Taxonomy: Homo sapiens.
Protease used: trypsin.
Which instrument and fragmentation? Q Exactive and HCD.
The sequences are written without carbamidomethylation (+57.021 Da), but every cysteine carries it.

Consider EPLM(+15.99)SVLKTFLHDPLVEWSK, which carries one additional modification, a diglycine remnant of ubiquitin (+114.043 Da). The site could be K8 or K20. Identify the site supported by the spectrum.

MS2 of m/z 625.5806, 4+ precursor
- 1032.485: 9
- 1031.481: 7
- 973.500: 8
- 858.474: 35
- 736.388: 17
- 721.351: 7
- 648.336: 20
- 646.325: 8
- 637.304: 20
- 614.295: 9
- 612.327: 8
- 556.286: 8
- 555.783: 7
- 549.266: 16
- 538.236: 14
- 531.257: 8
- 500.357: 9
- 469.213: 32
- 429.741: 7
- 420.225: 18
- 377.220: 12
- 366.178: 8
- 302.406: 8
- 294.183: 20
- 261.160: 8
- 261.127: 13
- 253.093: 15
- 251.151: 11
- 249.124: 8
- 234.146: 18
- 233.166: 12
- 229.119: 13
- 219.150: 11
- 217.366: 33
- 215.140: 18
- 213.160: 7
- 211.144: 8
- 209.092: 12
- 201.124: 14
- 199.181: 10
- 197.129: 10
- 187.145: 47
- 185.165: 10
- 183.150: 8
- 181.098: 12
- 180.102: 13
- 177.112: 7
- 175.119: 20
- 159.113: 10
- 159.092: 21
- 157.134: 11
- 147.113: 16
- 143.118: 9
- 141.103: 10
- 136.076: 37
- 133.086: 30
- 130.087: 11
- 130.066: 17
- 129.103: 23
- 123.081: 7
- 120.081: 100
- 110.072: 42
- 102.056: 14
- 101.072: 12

The fragment evidence, y3+ at 420.225, y5+ at 648.336 and y7+ at 858.474, agrees with K8 but not with K20. The site turns out to be K8: EPLM(+15.99)SVLK(+114.04)TFLHDPLVEWSK.

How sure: secure, 99%
Annotation: [(102.06, "a1+"), (110.07, "Imm-H"), (120.08, "Imm-F"), (129.10, "y1-H2O+"), (130.09, "y1-NH3+"), (147.11, "y1+"), (159.09, "Imm-W"), (183.15, "internal PL-CO"), (185.17, "internal VL-CO"), (201.12, "internal VE-CO"), (209.09, "b2-H2O+"), (211.14, "internal PL"), (213.16, "internal VL"), (229.12, "internal VE"), (233.17, "internal FL-CO"), (234.15, "y2+"), (249.12, "internal TF"), (251.15, "internal LH"), (253.09, "internal HD"), (261.13, "internal LM(+15.99)"), (261.16, "internal FL"), (366.18, "internal LHD"), (420.23, "y3+"), (429.74, "y7++"), (469.21, "b4-H2O+"), (531.26, "y4-H2O+"), (549.27, "y4+"), (555.78, "y9++"), (556.29, "y9++ M+1"), (612.33, "y10++"), (648.34, "y5+"), (736.39, "y12++"), (858.47, "y7+"), (973.50, "y8+")]